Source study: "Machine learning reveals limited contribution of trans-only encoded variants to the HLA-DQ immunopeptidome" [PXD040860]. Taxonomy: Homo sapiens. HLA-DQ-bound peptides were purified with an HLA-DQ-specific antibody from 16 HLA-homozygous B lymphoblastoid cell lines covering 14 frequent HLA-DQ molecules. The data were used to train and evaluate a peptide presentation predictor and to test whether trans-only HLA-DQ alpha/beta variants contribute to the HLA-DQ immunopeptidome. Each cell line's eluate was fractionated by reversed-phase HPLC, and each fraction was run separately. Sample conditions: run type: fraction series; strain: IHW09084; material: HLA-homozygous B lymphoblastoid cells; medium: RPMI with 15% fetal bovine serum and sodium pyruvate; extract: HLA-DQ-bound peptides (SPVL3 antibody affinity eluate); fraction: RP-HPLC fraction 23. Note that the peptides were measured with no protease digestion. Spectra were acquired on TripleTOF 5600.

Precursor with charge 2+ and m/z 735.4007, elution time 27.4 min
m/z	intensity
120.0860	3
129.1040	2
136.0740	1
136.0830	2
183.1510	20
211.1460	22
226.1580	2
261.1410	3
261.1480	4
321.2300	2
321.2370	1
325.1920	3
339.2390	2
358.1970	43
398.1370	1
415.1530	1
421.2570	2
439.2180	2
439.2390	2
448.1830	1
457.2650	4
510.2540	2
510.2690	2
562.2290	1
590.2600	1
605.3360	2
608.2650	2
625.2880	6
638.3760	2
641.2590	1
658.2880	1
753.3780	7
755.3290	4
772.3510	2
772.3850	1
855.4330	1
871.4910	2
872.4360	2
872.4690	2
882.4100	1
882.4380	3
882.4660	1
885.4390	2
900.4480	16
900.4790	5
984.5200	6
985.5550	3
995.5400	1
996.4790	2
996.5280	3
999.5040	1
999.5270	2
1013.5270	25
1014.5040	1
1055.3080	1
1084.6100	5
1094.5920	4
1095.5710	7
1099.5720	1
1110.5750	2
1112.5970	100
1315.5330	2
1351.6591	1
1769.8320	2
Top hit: KPINNADFIVPIE (99%)
Theoretical neutral mass: 1468.7926 Da | Mass error: -3.9 ppm | Explained intensity: 65% | Cleavages seen: 7 of 12 | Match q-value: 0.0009 | Protein: Carboxy-terminal domain RNA polymerase II polypeptide A small phosphatase 2 (CTDSP2, O14595) | Taxon: Homo sapiens | Measured neutral mass: 1468.787 Da
Peak identities: y2 at 261.1410; y3 at 358.1970; y4 at 457.2650; b2 at 226.1580; b3 at 339.2390; b7 at 753.3780; b8 at 900.4480; b9 at 1013.5270; b10 at 1112.5970; b11²⁺ at 605.3360; y9-H2O at 999.5040; b3-H2O at 321.2300; b8-H2O at 882.4380; b9-H2O at 995.5400; b9-NH3 at 996.5280; b10-H2O at 1094.5920; b10-NH3 at 1095.5710; a10 at 1084.6100; int(NNAD) at 415.1530; int(NADF) at 448.1830; int(PINNAD) at 625.2880